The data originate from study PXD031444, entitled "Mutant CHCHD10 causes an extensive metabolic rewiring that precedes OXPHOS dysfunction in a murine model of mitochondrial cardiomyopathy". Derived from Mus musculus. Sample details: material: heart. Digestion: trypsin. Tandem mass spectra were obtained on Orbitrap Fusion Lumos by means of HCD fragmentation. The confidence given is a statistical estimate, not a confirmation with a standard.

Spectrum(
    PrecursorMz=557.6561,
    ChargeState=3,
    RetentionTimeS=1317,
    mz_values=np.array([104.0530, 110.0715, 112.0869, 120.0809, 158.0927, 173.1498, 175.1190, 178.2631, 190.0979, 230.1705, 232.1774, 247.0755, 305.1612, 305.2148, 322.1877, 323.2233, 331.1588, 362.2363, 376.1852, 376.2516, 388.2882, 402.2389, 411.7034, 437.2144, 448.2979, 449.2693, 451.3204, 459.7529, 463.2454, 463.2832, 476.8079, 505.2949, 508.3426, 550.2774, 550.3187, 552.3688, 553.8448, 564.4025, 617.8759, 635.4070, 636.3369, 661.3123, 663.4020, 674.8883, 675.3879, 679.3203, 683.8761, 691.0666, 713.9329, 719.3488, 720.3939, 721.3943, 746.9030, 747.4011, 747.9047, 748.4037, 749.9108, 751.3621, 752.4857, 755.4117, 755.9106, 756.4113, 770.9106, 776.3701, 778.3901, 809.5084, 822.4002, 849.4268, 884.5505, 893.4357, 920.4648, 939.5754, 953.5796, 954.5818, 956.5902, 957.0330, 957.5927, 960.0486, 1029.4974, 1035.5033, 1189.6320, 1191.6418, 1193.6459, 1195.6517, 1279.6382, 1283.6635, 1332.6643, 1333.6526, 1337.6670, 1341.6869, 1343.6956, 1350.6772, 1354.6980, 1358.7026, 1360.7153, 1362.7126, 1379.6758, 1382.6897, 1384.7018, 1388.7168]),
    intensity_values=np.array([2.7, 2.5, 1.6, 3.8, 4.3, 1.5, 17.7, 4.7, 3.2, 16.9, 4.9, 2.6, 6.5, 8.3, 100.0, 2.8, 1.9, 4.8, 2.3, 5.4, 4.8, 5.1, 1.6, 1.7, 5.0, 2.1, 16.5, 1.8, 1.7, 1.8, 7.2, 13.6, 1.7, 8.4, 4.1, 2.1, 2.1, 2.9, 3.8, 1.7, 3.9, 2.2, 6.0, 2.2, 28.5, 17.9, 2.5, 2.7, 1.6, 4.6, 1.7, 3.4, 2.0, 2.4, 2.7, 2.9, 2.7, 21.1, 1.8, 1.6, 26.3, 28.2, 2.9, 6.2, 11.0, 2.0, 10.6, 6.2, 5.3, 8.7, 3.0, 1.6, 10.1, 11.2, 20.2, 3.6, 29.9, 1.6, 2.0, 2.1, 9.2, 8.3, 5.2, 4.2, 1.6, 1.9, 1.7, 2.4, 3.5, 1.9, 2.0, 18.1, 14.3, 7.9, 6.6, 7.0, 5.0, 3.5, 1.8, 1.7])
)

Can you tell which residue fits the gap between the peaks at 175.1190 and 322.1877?
Here the gap is 147.0687, a match for phenylalanine (F) with its residue mass of 147.0684.

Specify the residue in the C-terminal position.
R, arginine.

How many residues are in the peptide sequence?
Its length is 10 residues.

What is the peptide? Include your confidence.
[+304.2071]-GTK[+304.2071]GPGQDFR
Certainty: firm

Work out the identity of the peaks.
112.0869: imm(R-NH3), 120.0809: imm(F), 158.0927: y1-NH3, 175.1190: y1, 305.1612: y2-NH3, 305.2148: whole tag, 322.1877: y2, 362.2363: b1, 437.2144: y3, 448.2979: b3 2+, 463.2832: b2, 476.8079: b4 2+, 553.8448: b6 2+, 617.8759: b7 2+, 675.3879: b8 2+, 719.3488: y6, 776.3701: y7, 1191.6418: y8-NH3

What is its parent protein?
Prostaglandin-H2 D-isomerase (Ptgds, O09114), residues 135 to 144.

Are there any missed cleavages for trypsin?
1 found, after K3.